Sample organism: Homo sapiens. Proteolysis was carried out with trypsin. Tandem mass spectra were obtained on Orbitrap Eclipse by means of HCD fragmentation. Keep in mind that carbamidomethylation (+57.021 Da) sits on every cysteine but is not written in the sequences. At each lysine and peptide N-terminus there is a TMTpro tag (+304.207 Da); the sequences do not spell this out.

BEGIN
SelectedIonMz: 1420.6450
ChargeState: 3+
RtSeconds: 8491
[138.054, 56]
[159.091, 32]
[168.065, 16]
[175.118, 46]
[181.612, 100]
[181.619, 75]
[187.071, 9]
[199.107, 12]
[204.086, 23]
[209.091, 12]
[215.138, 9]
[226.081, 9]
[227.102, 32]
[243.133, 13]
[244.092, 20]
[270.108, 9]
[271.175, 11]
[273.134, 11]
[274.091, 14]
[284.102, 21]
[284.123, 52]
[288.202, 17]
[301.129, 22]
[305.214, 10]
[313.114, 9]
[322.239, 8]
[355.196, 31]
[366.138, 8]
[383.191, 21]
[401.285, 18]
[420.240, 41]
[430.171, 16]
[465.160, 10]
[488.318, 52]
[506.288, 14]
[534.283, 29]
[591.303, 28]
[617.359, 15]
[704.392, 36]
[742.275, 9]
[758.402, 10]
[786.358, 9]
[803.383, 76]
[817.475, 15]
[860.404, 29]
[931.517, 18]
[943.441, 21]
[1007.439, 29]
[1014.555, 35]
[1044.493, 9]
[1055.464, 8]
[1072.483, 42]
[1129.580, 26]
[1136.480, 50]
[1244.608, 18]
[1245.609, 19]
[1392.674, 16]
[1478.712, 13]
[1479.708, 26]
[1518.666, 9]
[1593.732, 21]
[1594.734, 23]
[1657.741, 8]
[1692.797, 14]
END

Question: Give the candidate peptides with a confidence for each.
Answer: DNGPDGM[Oxidation]EPEGVIESNWNEIVDSFDDM[Oxidation]NLSESLLR
Certainty: 99%

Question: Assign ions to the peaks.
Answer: 175.118 -> y1 +R; 288.202 -> y2 +L; 401.285 -> y3 +L; 488.318 -> y4 +S; 617.359 -> y5 +E; 704.392 -> y6 +S; 817.475 -> y7 +L; 931.517 -> y8 +N; 1657.741 -> y14; 420.240 -> b1 +D; 534.283 -> b2 +N; 591.303 -> b3 +G; 803.383 -> b5 +PD; 860.404 -> b6 +G; 1007.439 -> b7 +M[Oxidation]; 1136.480 -> b8 +E; 1518.666 -> b12; 271.175 -> y2-17; 1014.555 -> y9-64; 1129.580 -> y10-64; 1244.608 -> y11-64; 1478.712 -> y13-64; 1593.732 -> y14-64; 1692.797 -> y15-64; 786.358 -> b5-17; 943.441 -> b7-64; 1072.483 -> b8-64; 506.288 -> a2; 270.108 -> internal-GPD; 284.123 -> internal-PEG; 383.191 -> internal-PEGV; 430.171 -> internal-WNE; 465.160 -> internal-DSFD; 159.091 -> Imm-W; 305.214 -> cleaved tag; 1245.609 -> y11-64 isotope; 1594.734 -> y14-64 isotope

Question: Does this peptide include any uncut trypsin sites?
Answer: No.

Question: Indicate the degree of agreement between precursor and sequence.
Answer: The computed m/z is 1420.6446; the error is therefore +0.3 ppm.

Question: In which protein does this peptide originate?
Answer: Eukaryotic initiation factor 4A-I (EIF4A1, P60842), residues 11 to 45.

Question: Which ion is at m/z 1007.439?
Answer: The ion b7 accounts for m/z 1007.439: the first 7 residues (DNGPDGM), charge 1+.